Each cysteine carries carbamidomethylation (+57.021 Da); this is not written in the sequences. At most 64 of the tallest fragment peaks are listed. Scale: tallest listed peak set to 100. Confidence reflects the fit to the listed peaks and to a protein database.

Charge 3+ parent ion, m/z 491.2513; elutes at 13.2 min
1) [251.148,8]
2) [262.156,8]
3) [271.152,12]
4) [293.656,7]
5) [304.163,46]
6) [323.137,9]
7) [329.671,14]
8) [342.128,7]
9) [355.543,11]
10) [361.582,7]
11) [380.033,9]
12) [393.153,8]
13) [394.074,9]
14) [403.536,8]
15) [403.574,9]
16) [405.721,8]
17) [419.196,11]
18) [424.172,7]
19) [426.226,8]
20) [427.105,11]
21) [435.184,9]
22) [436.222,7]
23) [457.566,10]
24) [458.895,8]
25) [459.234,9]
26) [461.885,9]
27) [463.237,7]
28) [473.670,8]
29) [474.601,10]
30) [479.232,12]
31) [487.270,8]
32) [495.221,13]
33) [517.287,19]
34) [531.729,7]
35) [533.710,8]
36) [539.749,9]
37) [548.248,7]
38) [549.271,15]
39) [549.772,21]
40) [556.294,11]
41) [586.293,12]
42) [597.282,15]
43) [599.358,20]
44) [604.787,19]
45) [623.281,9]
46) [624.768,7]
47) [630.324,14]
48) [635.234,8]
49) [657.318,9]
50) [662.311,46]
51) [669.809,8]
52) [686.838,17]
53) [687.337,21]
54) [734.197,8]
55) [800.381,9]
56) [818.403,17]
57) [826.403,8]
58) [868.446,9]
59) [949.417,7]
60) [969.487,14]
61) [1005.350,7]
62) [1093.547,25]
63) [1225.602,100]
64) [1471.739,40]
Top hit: VFNRHGVDKDER - almost certain
Modified residues: none | Elemental formula: C62H98N22O20 | Monoisotopic mass: 1470.7328 Da | Mass error: -0.5 ppm | Share of listed intensity explained: 45% | Bonds covered: 9 of 11 | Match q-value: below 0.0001 | Observed mass: 1470.732 Da | Order taken from the database: G6-V7, E11-R12
Fragment annotation:
| m/z | ion |
|---|---|
| 1225.602 | y10 |
| 304.163 | y2 |
| 662.311 | y5 |
| 1471.739 | parent |
| 1093.547 | y9-H2O |
| 687.337 | y11++ isotope |
| 517.287 | b4 |
| 604.787 | y10-NH3++ |
| 686.838 | y11++ |
| 818.403 | y7 |
| 419.196 | y3 |
| 556.294 | y9++ |
| 800.381 | y7-H2O |
| 405.721 | b7++ |
| 463.237 | b8++ |

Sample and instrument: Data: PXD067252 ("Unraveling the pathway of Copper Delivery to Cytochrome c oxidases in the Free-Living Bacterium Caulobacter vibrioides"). Sample: Caulobacter vibrioides NA1000. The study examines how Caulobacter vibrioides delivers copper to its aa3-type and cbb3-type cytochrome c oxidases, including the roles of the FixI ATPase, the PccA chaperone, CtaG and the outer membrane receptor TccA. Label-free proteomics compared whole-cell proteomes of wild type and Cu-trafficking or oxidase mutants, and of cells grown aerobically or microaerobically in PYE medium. Recorded for this sample: strain: NA1000; material: whole cells. Digested with trypsin. Data were collected on timsTOF Pro.